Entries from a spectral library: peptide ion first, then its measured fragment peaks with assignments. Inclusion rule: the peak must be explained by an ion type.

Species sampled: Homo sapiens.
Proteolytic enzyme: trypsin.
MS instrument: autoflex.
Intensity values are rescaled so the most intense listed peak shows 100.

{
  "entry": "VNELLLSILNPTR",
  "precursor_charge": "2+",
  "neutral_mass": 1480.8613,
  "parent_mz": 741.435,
  "productMz": [343.163,357.173,373.216,428.249,438.273,456.239,487.261,569.323,600.338,665.385,682.410,713.429,800.457,882.530,913.543,1026.628,1139.713],
  "RelativeIntensity": [32,13,23,13,13,35,29,22,38,13,33,43,100,14,86,79,10],
  "label": ["b(3)+","NEL internal","y(3)+","a(4)+","ILNP internal","b(4)+","y(4)+","b(5)+","y(5)+","b(6)-NH3+","b(6)+","y(6)+","y(7)+","b(8)+","y(8)+","y(9)+","y(10)+"]
}
Confidence: 99%

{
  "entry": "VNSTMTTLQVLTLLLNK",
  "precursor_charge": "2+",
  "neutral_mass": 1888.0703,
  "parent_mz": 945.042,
  "productMz": [261.161,283.138,402.197,487.322,533.234,600.403,701.455,814.539,831.402,913.602,936.525,937.030,1041.666,1255.782],
  "RelativeIntensity": [14,14,25,30,17,20,34,75,17,53,15,24,100,39],
  "label": ["y(2)+","b(3)-H2O+","b(4)+","y(4)+","b(5)+","y(5)+","y(6)+","y(7)+","b(8)-NH3+","y(8)+","parent-NH3++","parent-NH3++ 13C","y(9)+","y(11)+"]
}
Confidence: 99%